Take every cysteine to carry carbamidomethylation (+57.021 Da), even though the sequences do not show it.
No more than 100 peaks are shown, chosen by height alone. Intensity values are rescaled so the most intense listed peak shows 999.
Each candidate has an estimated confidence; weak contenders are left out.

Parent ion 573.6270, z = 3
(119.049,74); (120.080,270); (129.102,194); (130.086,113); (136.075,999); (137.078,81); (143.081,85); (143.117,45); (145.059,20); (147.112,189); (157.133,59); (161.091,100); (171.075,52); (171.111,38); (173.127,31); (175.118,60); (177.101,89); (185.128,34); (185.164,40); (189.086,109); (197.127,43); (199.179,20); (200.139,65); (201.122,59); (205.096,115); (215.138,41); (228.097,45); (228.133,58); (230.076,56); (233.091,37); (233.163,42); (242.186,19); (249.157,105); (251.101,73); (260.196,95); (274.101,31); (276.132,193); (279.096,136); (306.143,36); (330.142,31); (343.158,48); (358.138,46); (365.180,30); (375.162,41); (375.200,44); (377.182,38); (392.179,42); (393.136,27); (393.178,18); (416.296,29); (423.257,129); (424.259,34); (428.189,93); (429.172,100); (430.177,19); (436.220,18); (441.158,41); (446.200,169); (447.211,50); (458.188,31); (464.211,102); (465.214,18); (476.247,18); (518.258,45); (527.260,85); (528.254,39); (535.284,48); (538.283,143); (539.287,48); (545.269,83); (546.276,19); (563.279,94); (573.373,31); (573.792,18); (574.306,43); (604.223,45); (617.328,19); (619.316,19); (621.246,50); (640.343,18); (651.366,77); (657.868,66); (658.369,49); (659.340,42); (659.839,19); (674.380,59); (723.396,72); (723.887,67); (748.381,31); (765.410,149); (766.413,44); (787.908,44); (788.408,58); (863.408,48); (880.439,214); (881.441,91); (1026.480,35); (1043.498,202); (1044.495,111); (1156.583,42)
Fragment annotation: y1 = 147.112, y2 = 260.196, y3 = 423.257, y4 = 538.283, y5 = 651.366, y6 = 765.410, y7 = 880.439, y8 = 1043.498, y9 = 1156.583, b2 = 189.086, b5 = 464.211, b6 = 563.279, y1-H2O = 129.102, y1-NH3 = 130.086, y2-H2O = 242.186, y6-NH3 = 748.381, y7-NH3 = 863.408, y8-NH3 = 1026.480, b2-H2O = 171.075, b3-H2O = 228.097, b4-H2O = 375.162, b5-H2O = 446.200, b6-H2O = 545.269, a2 = 161.091, a5 = 436.220, a6 = 535.284, int AV-CO = 143.117, int AV = 171.111, int GF-CO = 177.101, int NL-CO = 200.139, int GF = 205.096, int NL = 228.133, int DN = 230.076, int YD-CO = 251.101, int GFA = 276.132, int YD = 279.096, int TGF = 306.143, int DNL = 343.158, int GFAV = 375.200, int TGFA = 377.182, int IYD = 392.179, int YDN = 393.136, int DNLD = 458.188, Imm-F = 120.080, Imm-Y = 136.075, Imm-Y 13C = 137.078, int IYD 13C = 393.178, y3 13C = 424.259, b5 13C = 465.214, y4 13C = 539.287, b6-H2O 13C = 546.276, y6 13C = 766.413, y7 13C = 881.441, y8 13C = 1044.495
Ranking:
1. STGFAVIYDNLDYLK (very high, 99%)
Intensity explained: 72%; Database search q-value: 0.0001; Measured neutral mass: 1717.859 Da

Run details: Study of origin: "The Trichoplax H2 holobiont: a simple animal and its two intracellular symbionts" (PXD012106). The origin of the sample is Trichoplax sp. H2. Recorded for this sample: material: whole animals. For digestion, trypsin was used. For these measurements the instrument was Q Exactive and fragmentation was done by HCD.